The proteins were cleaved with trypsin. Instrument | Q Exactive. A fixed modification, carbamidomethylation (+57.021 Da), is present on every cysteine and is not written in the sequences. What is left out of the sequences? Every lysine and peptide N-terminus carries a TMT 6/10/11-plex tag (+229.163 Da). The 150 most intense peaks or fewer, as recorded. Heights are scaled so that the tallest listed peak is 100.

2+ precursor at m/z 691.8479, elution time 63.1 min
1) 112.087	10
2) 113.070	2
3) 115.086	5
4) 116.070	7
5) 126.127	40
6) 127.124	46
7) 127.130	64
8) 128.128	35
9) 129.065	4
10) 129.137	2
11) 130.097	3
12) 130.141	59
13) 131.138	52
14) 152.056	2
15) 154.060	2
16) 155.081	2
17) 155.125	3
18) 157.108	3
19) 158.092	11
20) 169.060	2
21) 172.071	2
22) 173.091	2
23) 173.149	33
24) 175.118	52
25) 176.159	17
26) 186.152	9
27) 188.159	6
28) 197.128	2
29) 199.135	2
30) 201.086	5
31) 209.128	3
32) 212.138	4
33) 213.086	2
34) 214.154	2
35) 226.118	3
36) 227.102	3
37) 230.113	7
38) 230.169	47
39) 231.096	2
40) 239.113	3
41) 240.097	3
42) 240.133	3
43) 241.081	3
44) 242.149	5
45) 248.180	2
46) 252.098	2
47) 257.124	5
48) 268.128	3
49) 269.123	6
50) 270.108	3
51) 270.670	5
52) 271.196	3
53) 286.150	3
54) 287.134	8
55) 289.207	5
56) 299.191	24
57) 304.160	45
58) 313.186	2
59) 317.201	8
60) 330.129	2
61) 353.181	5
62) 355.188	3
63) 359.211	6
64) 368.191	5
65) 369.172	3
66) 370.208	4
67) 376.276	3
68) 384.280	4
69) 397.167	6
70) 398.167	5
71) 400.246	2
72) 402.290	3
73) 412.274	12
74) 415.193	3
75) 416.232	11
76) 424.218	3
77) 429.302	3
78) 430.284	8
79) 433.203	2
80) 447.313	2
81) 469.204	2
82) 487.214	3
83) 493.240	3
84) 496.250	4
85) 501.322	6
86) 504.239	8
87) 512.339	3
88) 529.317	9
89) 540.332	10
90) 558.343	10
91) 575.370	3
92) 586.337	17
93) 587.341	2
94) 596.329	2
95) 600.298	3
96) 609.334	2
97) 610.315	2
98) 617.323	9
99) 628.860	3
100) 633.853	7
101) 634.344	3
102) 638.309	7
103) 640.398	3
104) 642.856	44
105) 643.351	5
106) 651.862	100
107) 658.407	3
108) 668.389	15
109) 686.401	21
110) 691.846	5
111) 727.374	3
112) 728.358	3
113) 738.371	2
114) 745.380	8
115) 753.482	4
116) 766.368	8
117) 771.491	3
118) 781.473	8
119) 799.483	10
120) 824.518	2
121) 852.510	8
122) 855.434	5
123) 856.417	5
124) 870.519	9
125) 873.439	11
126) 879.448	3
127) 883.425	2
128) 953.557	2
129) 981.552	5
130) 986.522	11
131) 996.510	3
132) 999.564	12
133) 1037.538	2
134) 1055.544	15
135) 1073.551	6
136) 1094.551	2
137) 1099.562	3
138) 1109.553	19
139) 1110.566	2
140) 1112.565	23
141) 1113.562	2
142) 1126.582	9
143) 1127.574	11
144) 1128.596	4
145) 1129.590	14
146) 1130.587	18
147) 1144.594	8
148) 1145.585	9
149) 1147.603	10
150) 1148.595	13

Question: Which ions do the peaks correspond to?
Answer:
mz,ion
175.118,y1
304.160,y2
433.203,y3
504.239,y4
617.323,y5
745.380,y6
873.439,y7
986.522,y8
397.167,b1
638.309,b3
766.368,b4
879.448,b5
157.108,y1-H2O
158.092,y1-NH3
286.150,y2-H2O
287.134,y2-NH3
415.193,y3-H2O
487.214,y4-NH3
600.298,y5-NH3
727.374,y6-H2O
728.358,y6-NH3
855.434,y7-H2O
856.417,y7-NH3
412.274,b2-H3PO4
540.332,b3-H3PO4
668.389,b4-H3PO4
781.473,b5-H3PO4
852.510,b6-H3PO4
981.552,b7-H3PO4
369.172,a1
610.315,a3
738.371,a4
642.856,prec-H3PO4 2+
691.846,prec 2+
313.186,QLA internal
330.129,AEE internal
370.208,LQQ internal
112.087,imm R-NH3
230.169,intact tag
126.127,tag reporter
127.124,tag reporter
127.130,tag reporter
128.128,tag reporter
129.137,tag reporter
130.141,tag reporter
131.138,tag reporter

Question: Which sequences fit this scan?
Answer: S(ph)LQQLAEER
Confidence: confident